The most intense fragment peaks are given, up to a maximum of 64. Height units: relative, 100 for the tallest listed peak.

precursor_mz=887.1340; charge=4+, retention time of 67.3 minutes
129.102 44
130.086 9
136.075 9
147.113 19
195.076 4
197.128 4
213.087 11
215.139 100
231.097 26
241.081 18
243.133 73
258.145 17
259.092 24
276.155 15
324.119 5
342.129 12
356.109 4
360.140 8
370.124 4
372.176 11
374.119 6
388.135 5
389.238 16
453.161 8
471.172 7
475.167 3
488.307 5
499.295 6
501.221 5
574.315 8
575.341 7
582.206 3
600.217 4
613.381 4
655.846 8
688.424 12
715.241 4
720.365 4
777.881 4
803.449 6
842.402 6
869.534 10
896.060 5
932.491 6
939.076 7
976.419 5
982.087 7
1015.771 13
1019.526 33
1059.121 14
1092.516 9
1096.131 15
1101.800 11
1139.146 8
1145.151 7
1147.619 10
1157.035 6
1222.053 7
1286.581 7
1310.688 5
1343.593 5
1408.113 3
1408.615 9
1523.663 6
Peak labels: a_2 (215.14), b_2 (243.13), y_1-H2O (129.10), y_9 (1019.53), ET internal (231.10), EE internal (259.09), y_1 (147.11), EE-H2O internal (241.08), y_2-H2O (258.15), y_3 (389.24), y_2 (276.16), y_25 3+ (1015.77), y_6 (688.42), EET-H2O internal (342.13), b_3 (372.18), y_27 3+ (1101.80), ET-H2O internal (213.09), y_10 (1147.62), imm. Y (136.08), y_23 2+ 13C (1408.62), y_1-NH3 (130.09), y_18 2+ (1092.52), EET internal (360.14), y_10 2+ (574.32), y_11 2+ (655.85), y_5 (575.34), y_24 3+ (982.09), y_23 3+ (939.08), y_14 2+ (842.40), y_8 (932.49), y_19 2+ (1157.04), y_7 (803.45), EED internal (374.12), EEE internal (388.14), y_22 2+ (1343.59), y_11 (1310.69), y_22 3+ (896.06), b_4 (501.22), y_4 (488.31), y_12 2+ (720.37), y_13 2+ (777.88), EED-H2O internal (356.11), EEE-H2O internal (370.12), y_23 2+ (1408.11), TEED internal (475.17)
Sequence: LEEETEEDEEEKEQDEDEYKSEDLSVLEK
Posterior probability: 99%
Other contenders: n/a
Modified residues: none
Formula: C146H225N33O69
Theoretical neutral mass: 3544.5112 Da
Error: -1.2 ppm
Share of listed intensity explained: 83%
Source protein: G patch domain-containing protein 11 (GPATCH11, Q8N954)

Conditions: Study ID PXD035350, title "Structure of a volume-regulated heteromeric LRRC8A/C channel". The study's record names Homo sapiens and Mus musculus. Affinity-purified LRRC8A/C volume-regulated anion channel complexes from HEK293 cells (endogenous or overexpressed) were analysed by targeted mass spectrometry. Heavy-labelled reference peptides were used to determine the absolute ratio of LRRC8A to LRRC8C subunits. Digestion of the proteins employed trypsin. Acquisition was done on Orbitrap Exploris 480.